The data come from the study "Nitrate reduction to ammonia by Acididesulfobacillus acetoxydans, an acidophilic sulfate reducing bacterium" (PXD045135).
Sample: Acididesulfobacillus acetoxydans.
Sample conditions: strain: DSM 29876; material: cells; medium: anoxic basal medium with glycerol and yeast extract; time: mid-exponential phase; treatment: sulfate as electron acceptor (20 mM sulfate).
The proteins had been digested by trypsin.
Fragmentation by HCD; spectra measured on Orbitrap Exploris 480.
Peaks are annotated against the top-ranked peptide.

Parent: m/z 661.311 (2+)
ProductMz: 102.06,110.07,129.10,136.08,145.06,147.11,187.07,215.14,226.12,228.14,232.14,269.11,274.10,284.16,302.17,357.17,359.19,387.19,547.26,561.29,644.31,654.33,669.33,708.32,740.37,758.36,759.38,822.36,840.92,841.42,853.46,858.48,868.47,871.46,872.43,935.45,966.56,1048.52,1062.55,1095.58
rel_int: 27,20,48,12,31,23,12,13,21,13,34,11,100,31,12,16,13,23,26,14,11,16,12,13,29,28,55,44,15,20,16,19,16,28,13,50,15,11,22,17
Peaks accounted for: {"147.11": "y1 +K", "561.29": "y4 +NNW", "708.32": "y5 +M[Oxidation]", "822.36": "y6 +N", "935.45": "y7 +L", "1048.52": "y8 +I", "145.06": "b2 +SG", "274.10": "b3 +E", "387.19": "b4 +I", "129.10": "y1-18", "758.36": "y6-64", "359.19": "a4", "102.06": "E immonium"}
Candidates, best first: {"SGEILNM[Oxidation]NNWK": "strong"}
Intensity explained: 45% | Backbone bonds with an ion: 7 of 10 | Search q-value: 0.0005 | Protein: Propeptide PepSY amd peptidase M4 (DEACI_1129, A0A8S0XAY7) | Protein's organism: Acididesulfobacillus acetoxydans | Observed mass: 1320.607 Da
Probably co-isolated: STIYPQMVGHTIAVHDGR (3+), giving y2 232.14, b3 302.17, y6 654.33, y8 868.47, y10 1062.55